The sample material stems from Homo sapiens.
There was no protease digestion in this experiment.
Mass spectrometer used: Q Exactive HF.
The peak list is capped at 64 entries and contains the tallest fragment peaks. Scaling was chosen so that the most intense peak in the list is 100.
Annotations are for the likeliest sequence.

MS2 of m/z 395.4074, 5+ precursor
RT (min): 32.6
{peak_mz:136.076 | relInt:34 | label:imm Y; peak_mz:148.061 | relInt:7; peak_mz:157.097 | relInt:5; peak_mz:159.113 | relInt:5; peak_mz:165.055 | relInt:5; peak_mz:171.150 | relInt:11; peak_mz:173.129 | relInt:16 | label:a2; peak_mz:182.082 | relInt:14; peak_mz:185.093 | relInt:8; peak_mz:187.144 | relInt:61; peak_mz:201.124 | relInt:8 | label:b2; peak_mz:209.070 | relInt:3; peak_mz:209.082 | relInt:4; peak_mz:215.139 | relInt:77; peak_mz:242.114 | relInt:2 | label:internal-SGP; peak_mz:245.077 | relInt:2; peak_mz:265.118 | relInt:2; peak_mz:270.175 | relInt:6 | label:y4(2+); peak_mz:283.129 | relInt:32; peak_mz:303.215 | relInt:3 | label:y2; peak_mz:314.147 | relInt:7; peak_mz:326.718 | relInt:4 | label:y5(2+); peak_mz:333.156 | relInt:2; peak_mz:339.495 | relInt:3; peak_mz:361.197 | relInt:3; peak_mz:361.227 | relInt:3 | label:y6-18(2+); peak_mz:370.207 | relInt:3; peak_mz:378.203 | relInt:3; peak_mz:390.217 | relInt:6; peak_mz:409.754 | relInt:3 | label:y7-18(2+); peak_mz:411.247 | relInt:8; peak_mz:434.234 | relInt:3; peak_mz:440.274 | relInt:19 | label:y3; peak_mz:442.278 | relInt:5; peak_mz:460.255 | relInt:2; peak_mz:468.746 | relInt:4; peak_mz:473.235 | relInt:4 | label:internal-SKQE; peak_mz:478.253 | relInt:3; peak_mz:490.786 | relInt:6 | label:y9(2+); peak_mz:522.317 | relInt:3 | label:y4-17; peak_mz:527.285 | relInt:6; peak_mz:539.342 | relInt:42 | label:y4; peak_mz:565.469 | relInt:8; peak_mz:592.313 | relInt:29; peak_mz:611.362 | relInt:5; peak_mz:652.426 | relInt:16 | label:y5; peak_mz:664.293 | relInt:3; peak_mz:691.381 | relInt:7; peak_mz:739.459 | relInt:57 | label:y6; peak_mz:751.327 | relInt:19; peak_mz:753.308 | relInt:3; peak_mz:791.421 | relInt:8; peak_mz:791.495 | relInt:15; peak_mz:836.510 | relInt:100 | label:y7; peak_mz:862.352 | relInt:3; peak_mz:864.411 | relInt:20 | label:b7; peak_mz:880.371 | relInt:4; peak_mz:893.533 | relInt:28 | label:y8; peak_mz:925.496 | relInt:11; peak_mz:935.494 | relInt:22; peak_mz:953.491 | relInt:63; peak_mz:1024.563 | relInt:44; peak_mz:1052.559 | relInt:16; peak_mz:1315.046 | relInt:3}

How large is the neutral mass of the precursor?
The value is 1972.001 Da, the product of (m/z − 1.00728) and 5.

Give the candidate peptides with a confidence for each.
ISKQEYDESGPSIVHRK
Match confidence: 99%
Runners-up: nothing close

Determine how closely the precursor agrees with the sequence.
Calculated m/z: 395.4076; error: -0.4 ppm.

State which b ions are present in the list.
b2 and b7.

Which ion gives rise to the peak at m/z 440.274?
The ion y3 gives the peak at m/z 440.274; it corresponds to the last 3 residues (HRK), charge 1+.

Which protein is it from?
Actin, cytoplasmic 2 (ACTG1, P63261), residues 357 to 373; number of other genes with the same peptide: 6.